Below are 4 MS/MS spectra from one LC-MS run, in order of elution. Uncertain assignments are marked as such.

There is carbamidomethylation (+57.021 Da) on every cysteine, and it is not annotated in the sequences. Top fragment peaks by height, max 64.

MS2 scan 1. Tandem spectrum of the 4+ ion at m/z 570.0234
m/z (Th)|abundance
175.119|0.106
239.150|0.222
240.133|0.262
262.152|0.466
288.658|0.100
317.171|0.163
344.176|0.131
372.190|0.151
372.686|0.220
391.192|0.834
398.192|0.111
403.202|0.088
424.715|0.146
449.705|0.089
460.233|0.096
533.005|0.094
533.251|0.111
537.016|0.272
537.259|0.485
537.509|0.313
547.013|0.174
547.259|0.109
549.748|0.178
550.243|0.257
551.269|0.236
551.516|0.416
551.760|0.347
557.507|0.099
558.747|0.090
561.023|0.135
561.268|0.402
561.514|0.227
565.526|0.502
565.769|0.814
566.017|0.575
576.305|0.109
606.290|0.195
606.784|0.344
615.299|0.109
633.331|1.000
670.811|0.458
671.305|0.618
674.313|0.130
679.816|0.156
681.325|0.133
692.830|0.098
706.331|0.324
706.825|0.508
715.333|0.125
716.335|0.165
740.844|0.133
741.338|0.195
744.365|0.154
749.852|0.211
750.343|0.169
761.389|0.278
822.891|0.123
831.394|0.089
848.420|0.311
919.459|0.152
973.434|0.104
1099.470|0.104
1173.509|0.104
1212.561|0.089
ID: QKYEETHAELEASQK(+114.04)ESR
Confidence in the match: confident, 99%
Source protein: Myosin-1 (Myh1, Q5SX40)
Ion assignments:
  175.119 y1
  239.150 b2-H2O
  240.133 b2-NH3
  262.152 y2
  317.171 y4^2
  372.190 y5-H2O^2
  372.686 y5-NH3^2
  391.192 y3
  403.202 b3-NH3
  424.715 y6^2
  449.705 b7-H2O^2
  460.233 y7^2
  549.748 b9-H2O^2
  550.243 b9-NH3^2
  558.747 b9^2
  565.526 precursor-H2O^4
  565.769 precursor-NH3^4
  566.017 precursor-NH3^4+i
  606.290 b10-H2O^2
  606.784 b10-NH3^2
  615.299 b10^2
  633.331 y4
  670.811 b11-H2O^2
  671.305 b11-NH3^2
  674.313 y16^3
  679.816 b11^2
  706.331 b12-H2O^2
  706.825 b12-NH3^2
  715.333 b12^2
  744.365 y5-NH3
  750.343 b13-NH3^2
  761.389 y5
  831.394 y6-NH3
  848.420 y6
  919.459 y7
  1099.470 b9-NH3
  1212.561 b10-NH3

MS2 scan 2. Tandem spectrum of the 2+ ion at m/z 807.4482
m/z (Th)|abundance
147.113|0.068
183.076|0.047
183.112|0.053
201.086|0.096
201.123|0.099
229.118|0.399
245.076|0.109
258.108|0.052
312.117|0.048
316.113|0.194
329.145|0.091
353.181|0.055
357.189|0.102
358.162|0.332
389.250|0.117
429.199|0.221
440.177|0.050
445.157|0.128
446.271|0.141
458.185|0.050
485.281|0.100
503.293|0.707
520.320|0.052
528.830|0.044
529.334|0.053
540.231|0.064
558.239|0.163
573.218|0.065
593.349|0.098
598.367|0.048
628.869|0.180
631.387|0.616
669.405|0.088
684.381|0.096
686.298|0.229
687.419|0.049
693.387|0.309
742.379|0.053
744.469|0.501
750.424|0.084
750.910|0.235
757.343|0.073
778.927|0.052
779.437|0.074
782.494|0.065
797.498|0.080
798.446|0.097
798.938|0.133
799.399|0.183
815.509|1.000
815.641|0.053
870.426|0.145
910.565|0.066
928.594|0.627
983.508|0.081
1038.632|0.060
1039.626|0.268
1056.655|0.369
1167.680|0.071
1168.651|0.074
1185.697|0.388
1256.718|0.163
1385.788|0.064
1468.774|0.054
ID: LDEAEQLALKGGK(+114.04)K
Confidence in the match: tentative, 50%
Next best: LDEAEQIALKGGK(+114.04)K (tentative, 50%)
These differ only by I and L, which have the same mass.
Ion assignments, assuming the first:
  147.113 y1
  183.076 internal-EA-H2O
  201.086 internal-EA
  201.123 a2
  229.118 b2
  245.076 internal-DE
  258.108 internal-EQ
  316.113 internal-DEA
  329.145 internal-AEQ
  357.189 internal-GGK(+114.04)
  358.162 b3
  389.250 y2
  429.199 b4
  445.157 internal-DEAE
  446.271 y3
  458.185 internal-EAEQ
  485.281 y4-H2O
  503.293 y4
  520.320 y9-NH3^2
  528.830 y9^2
  529.334 y9^2+i
  540.231 b5-H2O
  558.239 b5
  593.349 y10^2
  628.869 y11^2
  631.387 y5
  684.381 y12-H2O^2
  686.298 b6
  693.387 y12^2
  742.379 y13-NH3^2
  744.469 y6
  750.910 y13^2
  798.446 precursor-H2O^2
  798.938 precursor-NH3^2
  815.509 y7
  870.426 b8
  928.594 y8
  983.508 b9
  1039.626 y9-NH3
  1056.655 y9
  1167.680 y10-H2O
  1168.651 y10-NH3
  1185.697 y10
  1256.718 y11
  1385.788 y12

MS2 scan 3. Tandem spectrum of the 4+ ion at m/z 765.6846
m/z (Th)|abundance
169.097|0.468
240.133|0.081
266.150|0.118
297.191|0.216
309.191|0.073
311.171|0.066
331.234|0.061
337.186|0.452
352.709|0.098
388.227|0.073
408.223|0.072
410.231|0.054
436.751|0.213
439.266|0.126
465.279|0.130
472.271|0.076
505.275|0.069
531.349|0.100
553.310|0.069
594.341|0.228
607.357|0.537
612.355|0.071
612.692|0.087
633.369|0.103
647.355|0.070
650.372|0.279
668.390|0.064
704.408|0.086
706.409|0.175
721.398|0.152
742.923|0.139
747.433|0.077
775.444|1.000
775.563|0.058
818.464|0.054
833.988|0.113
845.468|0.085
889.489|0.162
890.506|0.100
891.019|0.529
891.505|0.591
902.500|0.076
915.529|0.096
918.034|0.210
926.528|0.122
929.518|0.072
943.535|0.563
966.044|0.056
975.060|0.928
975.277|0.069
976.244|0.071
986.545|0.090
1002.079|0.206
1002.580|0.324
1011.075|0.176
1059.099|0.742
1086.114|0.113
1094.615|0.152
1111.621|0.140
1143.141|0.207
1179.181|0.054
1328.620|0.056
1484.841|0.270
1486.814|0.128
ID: KPAAAPAPAPAPAPAPAKPK(+114.04)EEKIDLSAIK
Confidence in the match: tentative, 45%
Next best: KPAAAPAPAPAPAPAPAKPKEEK(+114.04)IDLSAIK (tentative, 40%)
Positional isomers that this scan does not fully resolve.
Source protein: Myosin light chain 1/3, skeletal muscle isoform (Myl1, P05977)
Ion assignments, assuming the first:
  169.097 internal-PA
  240.133 internal-PAA
  266.150 internal-PAP
  297.191 b3
  311.171 internal-PAAA
  331.234 y3
  337.186 internal-APAP
  352.709 b8^2
  388.227 b9^2
  408.223 internal-PAAAP
  436.751 b10^2
  439.266 b5
  465.279 internal-PAPAK
  472.271 b11^2
  505.275 internal-PAPAPA
  531.349 y5
  594.341 y15^3
  607.357 b7
  650.372 y17^3
  704.408 b8
  706.409 y19^3
  742.923 y12^2
  775.444 b9
  818.464 y23^3
  891.019 y15^2
  926.528 y16^2
  943.535 b11
  966.044 y17-H2O^2
  975.060 y17^2
  1059.099 y19^2
  1086.114 y20-NH3^2
  1094.615 y20^2
  1111.621 b13
  1143.141 y21^2
  1484.841 y12

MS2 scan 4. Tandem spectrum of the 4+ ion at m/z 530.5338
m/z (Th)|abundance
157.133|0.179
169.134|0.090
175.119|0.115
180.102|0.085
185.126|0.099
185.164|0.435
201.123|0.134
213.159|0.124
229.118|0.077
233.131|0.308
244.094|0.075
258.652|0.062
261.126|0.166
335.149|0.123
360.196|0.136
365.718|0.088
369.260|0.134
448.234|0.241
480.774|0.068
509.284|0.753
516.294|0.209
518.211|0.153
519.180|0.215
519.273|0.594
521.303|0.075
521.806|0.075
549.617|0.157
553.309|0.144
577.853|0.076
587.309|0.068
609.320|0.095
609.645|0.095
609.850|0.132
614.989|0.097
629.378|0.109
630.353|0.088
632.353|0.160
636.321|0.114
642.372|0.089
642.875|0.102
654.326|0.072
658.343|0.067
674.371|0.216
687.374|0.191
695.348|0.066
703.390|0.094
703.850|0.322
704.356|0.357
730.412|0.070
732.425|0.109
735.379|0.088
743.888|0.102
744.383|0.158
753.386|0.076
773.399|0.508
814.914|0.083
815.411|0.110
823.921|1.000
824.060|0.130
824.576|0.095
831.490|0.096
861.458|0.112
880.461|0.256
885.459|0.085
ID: VIM(+15.99)ITGDNK(+114.04)GTAIAICRR
Confidence in the match: confident, 99%
Source protein: Sarcoplasmic/endoplasmic reticulum calcium ATPase 1 (Atp2a1, Q8R429)
Ion assignments:
  175.119 y1
  185.164 a2
  213.159 b2
  360.196 b3
  480.774 y8^2
  509.284 y9^2
  549.617 y14^3
  587.309 y15^3
  630.353 y10^2
  636.321 y16^3
  658.343 y5-NH3
  687.374 y11^2
  773.399 y13^2
  814.914 y14-H2O^2
  815.411 y14-NH3^2
  823.921 y14^2
  880.461 y15^2

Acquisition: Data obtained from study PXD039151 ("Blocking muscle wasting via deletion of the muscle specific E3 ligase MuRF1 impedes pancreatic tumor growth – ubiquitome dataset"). Material from Mus musculus was analysed. The study asks whether the muscle-specific E3 ubiquitin ligase MuRF1 is required for muscle wasting caused by pancreatic cancer. Wild-type and MuRF1 knockout mice received orthotopic KPC pancreatic tumor cells or saline (sham), and tibialis anterior muscles were collected over tumor progression. This dataset covers the ubiquitinome, measured on pooled muscle samples per group. Conditions of this sample: material: tibialis anterior muscle (pooled); extract: diGly (K-ε-GG) ubiquitin remnant peptide enrichment. The peptides come from proteins digested with trypsin. How were the spectra acquired? On Orbitrap Fusion Lumos, using HCD.